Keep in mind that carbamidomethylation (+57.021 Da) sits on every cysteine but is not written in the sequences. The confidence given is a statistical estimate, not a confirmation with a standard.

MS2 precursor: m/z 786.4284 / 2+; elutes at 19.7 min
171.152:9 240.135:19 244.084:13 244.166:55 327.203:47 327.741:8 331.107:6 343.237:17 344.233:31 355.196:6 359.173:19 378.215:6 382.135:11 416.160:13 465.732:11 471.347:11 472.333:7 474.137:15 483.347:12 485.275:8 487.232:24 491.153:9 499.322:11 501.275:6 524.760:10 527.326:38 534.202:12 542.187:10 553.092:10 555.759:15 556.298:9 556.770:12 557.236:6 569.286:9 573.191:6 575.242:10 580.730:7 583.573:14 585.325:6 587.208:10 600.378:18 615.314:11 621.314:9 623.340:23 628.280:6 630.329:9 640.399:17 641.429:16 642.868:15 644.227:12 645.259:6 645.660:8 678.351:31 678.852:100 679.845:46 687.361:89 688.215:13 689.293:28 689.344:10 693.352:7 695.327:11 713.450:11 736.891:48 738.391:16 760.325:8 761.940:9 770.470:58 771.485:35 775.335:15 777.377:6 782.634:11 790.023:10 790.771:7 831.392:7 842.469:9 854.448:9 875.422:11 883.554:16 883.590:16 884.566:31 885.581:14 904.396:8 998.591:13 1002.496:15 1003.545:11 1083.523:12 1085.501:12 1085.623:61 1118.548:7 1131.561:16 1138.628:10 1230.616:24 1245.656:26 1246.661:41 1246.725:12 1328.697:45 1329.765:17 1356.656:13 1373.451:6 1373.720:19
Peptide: VVQCSDLGLEKVPK - high, 99%
Modified residues: only the fixed ones | Error: +2.1 ppm | Explained intensity: 45% | Observed mass: 1570.842 Da | Order not shown by the fragments: E10-K11, P13-K14
Matched peaks:
y2: 244.166
y3: 343.237
y5: 600.378
y6: 713.450
y7: 770.470
y8: 883.554
y9: 998.591
y10: 1085.623
y11: 1245.656
y11^2+: 623.340
y12: 1373.720
y12^2+: 687.361
y13^2+: 736.891
b3: 327.203
b4: 487.232
b6: 689.293
b11^2+: 615.314
b12: 1328.697
y12-NH3: 1356.656
y12-H2O^2+: 678.351
y12-NH3^2+: 678.852
b5-NH3: 557.236
b10-H2O: 1083.523
a2: 171.152
internal QCSD: 491.153

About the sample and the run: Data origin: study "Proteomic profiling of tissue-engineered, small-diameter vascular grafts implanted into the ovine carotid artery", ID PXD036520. Species: Ovis aries. Digestion protease: trypsin. Measured on timsTOF Pro.